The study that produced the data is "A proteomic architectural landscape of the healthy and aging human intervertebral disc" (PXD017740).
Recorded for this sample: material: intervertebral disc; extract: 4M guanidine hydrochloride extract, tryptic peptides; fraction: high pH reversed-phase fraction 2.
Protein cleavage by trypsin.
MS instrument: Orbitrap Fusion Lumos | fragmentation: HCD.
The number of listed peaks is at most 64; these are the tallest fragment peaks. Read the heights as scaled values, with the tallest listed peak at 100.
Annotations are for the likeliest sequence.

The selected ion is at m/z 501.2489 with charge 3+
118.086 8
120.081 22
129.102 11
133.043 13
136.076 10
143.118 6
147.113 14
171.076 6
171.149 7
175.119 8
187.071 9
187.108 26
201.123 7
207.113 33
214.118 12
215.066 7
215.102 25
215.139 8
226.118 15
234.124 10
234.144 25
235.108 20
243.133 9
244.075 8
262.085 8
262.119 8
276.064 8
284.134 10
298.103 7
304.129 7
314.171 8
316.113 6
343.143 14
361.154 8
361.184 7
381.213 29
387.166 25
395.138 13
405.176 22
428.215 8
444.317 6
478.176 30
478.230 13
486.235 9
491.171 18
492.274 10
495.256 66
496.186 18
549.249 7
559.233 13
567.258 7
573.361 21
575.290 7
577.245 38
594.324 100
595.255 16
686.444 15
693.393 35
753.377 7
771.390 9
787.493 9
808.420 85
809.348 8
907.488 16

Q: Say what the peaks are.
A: y1 = 147.11, y2 = 234.14, y3 = 381.21, y4 = 495.26, y5 = 594.32, y6 = 693.39, y7 = 808.42, y8 = 907.49, b2 = 235.11, b3 = 395.14, b4 = 496.19, b5 = 595.26, b7 = 809.35, y1-18 = 129.10, y4-17 = 478.23, b4-18 = 478.18, b5-18 = 577.25, a2 = 207.11, a5 = 567.26, internal VD-28 = 187.11, internal TV = 201.12, internal VN = 214.12, internal VD = 215.10, internal NF-28 = 234.12, internal C[+57.0215]T-18 = 244.08, internal C[+57.0215]T = 262.09, internal NF = 262.12, internal VVD = 314.17, internal C[+57.0215]TV-18 = 343.14, internal C[+57.0215]TV = 361.15, internal VNF = 361.18, internal DVVN = 428.22, imm(F) = 120.08, imm(C(cam)) = 133.04

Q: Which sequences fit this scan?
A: {"SFC[+57.0215]TVVDVVNFSK": "99%"}

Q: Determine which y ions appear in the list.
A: y1, y2, y3, y4, y5, y6, y7 and y8.